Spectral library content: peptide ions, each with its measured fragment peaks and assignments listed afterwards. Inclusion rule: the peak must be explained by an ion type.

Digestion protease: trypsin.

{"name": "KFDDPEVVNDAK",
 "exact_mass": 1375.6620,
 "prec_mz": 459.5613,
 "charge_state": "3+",
 "mzs": [102.05, 120.08, 187.10, 201.12, 218.15, 227.10, 230.08, 273.65, 276.17, 315.17, 326.17, 329.15, 333.18, 373.18, 378.13, 391.20, 400.18, 447.22, 478.23, 488.21, 506.22, 546.29, 603.28, 645.36, 756.39, 803.39, 831.38],
 "intensities": [4812, 1255, 634, 645, 4441, 1298, 1736, 251, 320, 379, 280, 1506, 1840, 613, 595, 3047, 496, 4844, 431, 1503, 10000, 7871, 1492, 4673, 795, 470, 1178],
 "label": ["immonium E", "immonium F", "b3-H2O++", "y2-NH3", "y2", "internal PE", "internal ND", "y5++", "b2", "y3-H2O", "internal PEV", "internal VND", "y3", "b3-H2O", "internal FDD", "b3", "internal VNDA", "y4", "a4", "b4-H2O", "b4", "y5", "b5", "y6", "y7-H2O", "a7", "b7"]}
Estimated confidence: 99%